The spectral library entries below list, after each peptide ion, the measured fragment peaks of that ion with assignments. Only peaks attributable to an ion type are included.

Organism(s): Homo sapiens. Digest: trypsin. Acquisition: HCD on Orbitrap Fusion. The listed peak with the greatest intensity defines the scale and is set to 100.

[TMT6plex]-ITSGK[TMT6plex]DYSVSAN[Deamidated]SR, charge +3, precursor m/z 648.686
mz 158.09 intensity 3 y1-NH3
mz 175.12 intensity 24 y1
mz 230.17 intensity 21 whole tag
mz 245.12 intensity 3 y2-NH3
mz 262.15 intensity 100 y2
mz 315.26 intensity 5 a1
mz 343.26 intensity 8 b1
mz 360.15 intensity 4 y3-NH3
mz 377.18 intensity 4 y3
mz 530.82 intensity 17 b6(2+)
mz 612.35 intensity 4 b7(2+)
mz 642.68 intensity 6 precursor-H2O(3+)
mz 655.87 intensity 8 b8(2+)
mz 705.41 intensity 8 b9(2+)
mz 748.92 intensity 5 b10(2+)
mz 775.44 intensity 3 b11-H2O(2+)
mz 784.45 intensity 6 b11(2+)
mz 801.40 intensity 7 y13(2+)
mz 841.95 intensity 81 b12(2+)
mz 884.41 intensity 5 y8
Confidence: high

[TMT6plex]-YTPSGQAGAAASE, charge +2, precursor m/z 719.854
mz 143.08 intensity 10 int AA
mz 148.06 intensity 35 y1
mz 159.08 intensity 14 int AS
mz 186.09 intensity 22 int GQ
mz 200.10 intensity 25 int QA
mz 217.08 intensity 24 y2-H2O
mz 230.11 intensity 12 int AAS
mz 230.17 intensity 21 whole tag
mz 235.09 intensity 80 y2
mz 271.14 intensity 16 int AGAA
mz 288.12 intensity 17 y3-H2O
mz 306.13 intensity 13 y3
mz 359.16 intensity 15 y4-H2O
mz 370.17 intensity 11 int PSGQ
mz 393.23 intensity 15 b1
mz 494.28 intensity 100 b2
mz 498.23 intensity 15 int PSGQAG
mz 505.23 intensity 11 y6
mz 660.36 intensity 25 b4-H2O
mz 678.37 intensity 62 b4
mz 717.38 intensity 11 b5-H2O
mz 735.39 intensity 33 b5
mz 835.45 intensity 17 a6
mz 845.43 intensity 8 b6-H2O
mz 863.45 intensity 89 b6
mz 906.48 intensity 13 a7
mz 934.48 intensity 50 b7
mz 991.51 intensity 60 b8
mz 1034.55 intensity 25 a9
mz 1062.54 intensity 70 b9
mz 1133.58 intensity 47 b10
mz 1204.61 intensity 16 b11
Confidence: high

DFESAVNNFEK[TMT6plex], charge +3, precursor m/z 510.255
mz 102.06 intensity 4 imm. E
mz 120.08 intensity 62 imm. F
mz 159.08 intensity 3 int SA
mz 214.12 intensity 4 int VN
mz 229.09 intensity 5 int NN
mz 230.17 intensity 13 whole tag
mz 235.11 intensity 76 a2
mz 244.16 intensity 3 y2-H2O(2+)
mz 245.09 intensity 3 b2-H2O
mz 249.12 intensity 3 int FE-CO
mz 263.10 intensity 19 b2
mz 270.11 intensity 6 int ESA-H2O
mz 277.12 intensity 5 int FE
mz 288.12 intensity 5 int ESA
mz 376.28 intensity 75 y1
mz 392.14 intensity 7 b3
mz 461.17 intensity 6 b4-H2O
mz 479.18 intensity 3 b4
mz 487.31 intensity 19 y2-H2O
mz 505.32 intensity 100 y2
mz 532.20 intensity 12 b5-H2O
mz 550.21 intensity 7 b5
mz 649.28 intensity 6 b6
mz 652.39 intensity 27 y3
mz 749.41 intensity 5 y4-NH3
mz 766.43 intensity 9 y4
mz 860.35 intensity 3 b8-NH3
mz 863.45 intensity 10 y5-NH3
mz 880.47 intensity 10 y5
Confidence: high

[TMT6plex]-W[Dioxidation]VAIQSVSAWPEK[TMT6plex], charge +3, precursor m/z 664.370
mz 159.09 intensity 57 imm. W
mz 230.17 intensity 22 whole tag
mz 301.69 intensity 17 y3(2+)
mz 376.28 intensity 42 y1
mz 448.24 intensity 8 b1
mz 464.76 intensity 8 y6-H2O(2+)
mz 505.32 intensity 13 y2
mz 547.31 intensity 7 b2
mz 602.37 intensity 100 y3
mz 618.34 intensity 33 b3
mz 731.43 intensity 36 b4
mz 788.45 intensity 18 y4
mz 859.49 intensity 25 b5
mz 928.51 intensity 12 b6-H2O
mz 946.52 intensity 23 b6
mz 1114.61 intensity 5 b8-H2O
mz 1132.62 intensity 9 b8
mz 1185.65 intensity 10 b9-H2O
mz 1203.66 intensity 7 b9
Confidence: fairly high